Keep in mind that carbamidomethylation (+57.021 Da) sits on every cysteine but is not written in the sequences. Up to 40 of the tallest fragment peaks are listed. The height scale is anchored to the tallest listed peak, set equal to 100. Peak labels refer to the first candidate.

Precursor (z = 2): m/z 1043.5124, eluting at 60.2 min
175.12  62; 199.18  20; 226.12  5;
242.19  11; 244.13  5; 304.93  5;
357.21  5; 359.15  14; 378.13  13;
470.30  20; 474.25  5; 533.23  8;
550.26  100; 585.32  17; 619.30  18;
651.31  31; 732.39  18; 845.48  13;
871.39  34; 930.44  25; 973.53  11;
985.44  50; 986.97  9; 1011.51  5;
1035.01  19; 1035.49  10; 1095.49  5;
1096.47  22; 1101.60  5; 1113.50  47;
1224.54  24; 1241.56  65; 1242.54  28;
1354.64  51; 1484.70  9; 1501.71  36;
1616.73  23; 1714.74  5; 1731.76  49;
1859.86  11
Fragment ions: 550.26 y_4, 1241.56 y_10, 175.12 y_1, 1354.64 y_11, 985.44 y_8, 1731.76 y_14, 1113.50 y_9, 1501.71 y_12, 871.39 y_7, 651.31 y_5, 930.44 y_15^2, 1224.54 y_10-NH3, 1616.73 y_13, 1096.47 y_9-NH3, 470.30 b_4, 199.18 a_2, 1035.01 p-NH3^2, 732.39 b_6, 585.32 b_5, 359.15 internal KDD, 845.48 b_7, 378.13 internal DDF, 242.19 internal LK, 973.53 b_8, 1859.86 y_15, 1484.70 y_12-NH3, 986.97 y_16^2, 533.23 y_4-NH3, 1095.49 y_9-H2O, 357.21 internal LKD, 1714.74 y_14-NH3, 244.13 internal KD, 1101.60 b_9
Hits:
  LLKDDFLQQNGYTPYDR | 99%
Formula: C94H140N24O30; Calculated mass: 2085.0167 Da; Explained intensity: 92%; Backbone bonds with an ion: 13 of 16; Species: Dreissena polymorpha

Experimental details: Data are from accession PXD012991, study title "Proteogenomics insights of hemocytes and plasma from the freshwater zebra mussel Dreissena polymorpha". Derived from Dreissena polymorpha. The proteins had been digested by trypsin. Tandem mass spectra were obtained on Q Exactive.